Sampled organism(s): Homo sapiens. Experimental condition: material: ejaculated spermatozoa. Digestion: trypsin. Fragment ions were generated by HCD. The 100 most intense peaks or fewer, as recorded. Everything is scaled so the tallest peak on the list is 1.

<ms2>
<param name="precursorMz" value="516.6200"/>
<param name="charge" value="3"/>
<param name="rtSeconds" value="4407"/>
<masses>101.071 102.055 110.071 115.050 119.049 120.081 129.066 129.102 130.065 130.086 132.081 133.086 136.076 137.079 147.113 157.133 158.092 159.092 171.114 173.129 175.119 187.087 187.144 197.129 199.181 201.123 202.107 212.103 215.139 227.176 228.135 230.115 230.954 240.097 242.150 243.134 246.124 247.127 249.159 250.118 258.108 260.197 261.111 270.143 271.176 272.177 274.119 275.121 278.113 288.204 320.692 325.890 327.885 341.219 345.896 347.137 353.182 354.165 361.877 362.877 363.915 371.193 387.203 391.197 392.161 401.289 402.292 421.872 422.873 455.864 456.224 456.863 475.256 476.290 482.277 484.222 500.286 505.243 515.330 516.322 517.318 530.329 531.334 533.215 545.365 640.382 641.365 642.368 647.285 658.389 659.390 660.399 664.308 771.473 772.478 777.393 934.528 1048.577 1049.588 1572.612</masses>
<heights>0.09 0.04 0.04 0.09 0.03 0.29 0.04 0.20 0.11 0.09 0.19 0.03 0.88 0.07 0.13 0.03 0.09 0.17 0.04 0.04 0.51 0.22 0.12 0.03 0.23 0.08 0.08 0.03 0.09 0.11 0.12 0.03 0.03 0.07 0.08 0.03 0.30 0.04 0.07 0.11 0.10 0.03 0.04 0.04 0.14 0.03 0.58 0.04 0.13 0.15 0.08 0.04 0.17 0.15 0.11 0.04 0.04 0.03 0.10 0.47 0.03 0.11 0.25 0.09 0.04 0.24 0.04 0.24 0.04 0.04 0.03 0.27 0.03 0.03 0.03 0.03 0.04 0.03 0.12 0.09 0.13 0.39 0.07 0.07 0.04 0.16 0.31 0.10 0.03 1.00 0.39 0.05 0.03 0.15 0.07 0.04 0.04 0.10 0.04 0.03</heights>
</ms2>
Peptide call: SWLINYIQEILR [0.90]
PTMs: none; Monoisotopic mass: 1546.8508 Da; Cleavages seen: 10 of 11; Neutral mass: 1546.838 Da; Order taken from the database: S1-W2
Peak annotations: 175.119 y(1), 288.204 y(2), 401.289 y(3), 530.329 y(4), 658.389 y(5), 771.473 y(6), 934.528 y(7), 1048.577 y(8), 274.119 b(2), 387.203 b(3), 500.286 b(4), 777.393 b(6), 158.092 y(1)-NH3, 271.176 y(2)-NH3, 640.382 y(5)-H2O, 641.365 y(5)-NH3, 320.692 y(5)-H2O^2, 482.277 b(4)-H2O, 246.124 a(2), 199.181 LI-CO internal, 215.139 EI-CO internal, 227.176 LI internal, 228.135 IN internal, 230.115 QE-CO internal, 240.097 QE-H2O internal, 242.150 IQ internal, 243.134 EI internal, 250.118 NY-CO internal, 258.108 QE internal, 278.113 NY internal, 341.219 LIN internal, 353.182 IQE-H2O internal, 371.193 IQE internal, 391.197 INY internal, 101.071 Q immonium, 102.055 E immonium, 136.076 Y immonium, 159.092 W immonium, 137.079 Y immonium 13C, 247.127 a(2) 13C, 272.177 y(2)-NH3 13C, 275.121 b(2) 13C, 402.292 y(3) 13C, 531.334 y(4) 13C, 642.368 y(5)-NH3 13C, 659.390 y(5) 13C, 660.399 y(5) 13C2, 772.478 y(6) 13C, 1049.588 y(8) 13C